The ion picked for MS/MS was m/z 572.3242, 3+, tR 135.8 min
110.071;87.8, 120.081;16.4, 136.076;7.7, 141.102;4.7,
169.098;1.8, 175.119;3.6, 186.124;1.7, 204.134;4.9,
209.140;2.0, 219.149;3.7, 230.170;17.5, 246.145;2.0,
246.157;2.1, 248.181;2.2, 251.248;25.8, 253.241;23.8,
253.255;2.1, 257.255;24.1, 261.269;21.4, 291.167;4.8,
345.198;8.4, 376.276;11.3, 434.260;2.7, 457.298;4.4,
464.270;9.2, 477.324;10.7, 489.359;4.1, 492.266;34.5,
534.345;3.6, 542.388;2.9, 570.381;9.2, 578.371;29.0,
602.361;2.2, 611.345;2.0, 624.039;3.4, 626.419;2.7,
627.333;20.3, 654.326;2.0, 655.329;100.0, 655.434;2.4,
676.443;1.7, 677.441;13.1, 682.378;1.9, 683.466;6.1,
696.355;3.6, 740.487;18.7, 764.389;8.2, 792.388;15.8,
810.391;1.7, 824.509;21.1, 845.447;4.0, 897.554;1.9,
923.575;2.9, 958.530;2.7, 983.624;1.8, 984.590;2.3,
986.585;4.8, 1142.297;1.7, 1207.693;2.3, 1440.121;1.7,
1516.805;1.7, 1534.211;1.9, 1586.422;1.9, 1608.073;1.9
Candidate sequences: {"(tmt)-DFYHVFVTTK(tmt)": "almost certain"}
Modified residues: a TMT 6/10/11-plex tag on the N-terminus and a TMT 6/10/11-plex tag on K10; Elemental formula: C77[13C]8H125N15[15N]2O20; Monoisotopic mass: 1713.9496 Da; Matched intensity: 64%; Backbone bonds with an ion: 9 of 9; Observed mass: 1713.951 Da
Peak assignments: 376.276 y1 +K(tmt), 477.324 y2 +T, 578.371 y3 +T, 677.441 y4 +V, 824.509 y5 +F, 923.575 y6 +V, 345.198 b1 +(tmt)-D, 492.266 b2 +F, 655.329 b3 +Y, 792.388 b4 +H, 464.270 a2, 627.333 a3, 764.389 a4, 110.071 imm(H), 120.081 imm(F), 136.076 imm(Y), 230.170 whole tag

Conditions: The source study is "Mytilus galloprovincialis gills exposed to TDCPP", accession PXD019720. Taxon: Mytilus galloprovincialis. Experimental condition: run type: fraction series; material: gills; mixed conditions: control, solvent control (acetone) and TDCPP 10 µg/L at 7 and 28 days; extract: high pH reversed-phase peptide fraction; fraction: fraction 7. Cleavage enzyme: trypsin. Mass spectrometer: LTQ Orbitrap Elite.